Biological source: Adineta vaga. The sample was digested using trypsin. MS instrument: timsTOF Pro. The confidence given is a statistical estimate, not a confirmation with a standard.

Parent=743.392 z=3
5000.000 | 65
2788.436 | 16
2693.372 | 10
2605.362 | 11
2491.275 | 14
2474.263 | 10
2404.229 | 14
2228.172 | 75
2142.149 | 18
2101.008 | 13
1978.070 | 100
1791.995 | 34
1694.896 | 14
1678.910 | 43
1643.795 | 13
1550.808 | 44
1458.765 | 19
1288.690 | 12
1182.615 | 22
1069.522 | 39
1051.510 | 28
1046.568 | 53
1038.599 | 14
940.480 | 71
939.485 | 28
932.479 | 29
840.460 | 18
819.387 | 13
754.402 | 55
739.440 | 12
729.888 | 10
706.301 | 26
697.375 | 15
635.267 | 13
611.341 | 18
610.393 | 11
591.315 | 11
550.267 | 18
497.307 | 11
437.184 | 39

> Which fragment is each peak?
| m/z | ion |
|---|---|
| 437.184 | b3 |
| 550.267 | b4 |
| 611.341 | internal PGTLIE |
| 697.375 | y5 |
| 754.402 | y6 |
| 940.480 | y7 |
| 1046.568 | b9 |
| 1051.510 | y8-H2O |
| 1069.522 | y8 |
| 1182.615 | y9 |
| 1288.690 | b11 |
| 1550.808 | y13 |
| 1678.910 | y14 |
| 1791.995 | y15 |
| 1978.070 | y16 |
| 2228.172 | p |

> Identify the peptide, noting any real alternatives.
SYWLKPGTLIEWGNLWHK
Estimated confidence: 0.99

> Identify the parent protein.
6-phosphofructokinase (XAT740_LOCUS45604, A0A815ZF07, Adineta ricciae), residues 175 to 192 (shared; other genes: 10).

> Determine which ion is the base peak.
That peak, m/z 1978.070, is y16: the last 16 residues (WLKPGTLIEWGNLWHK), charge 1+.

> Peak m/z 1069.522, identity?
mz=1069.522; ion=y8; description=the last 8 residues (EWGNLWHK), charge 1+

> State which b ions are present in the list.
b3, b4, b9 and b11.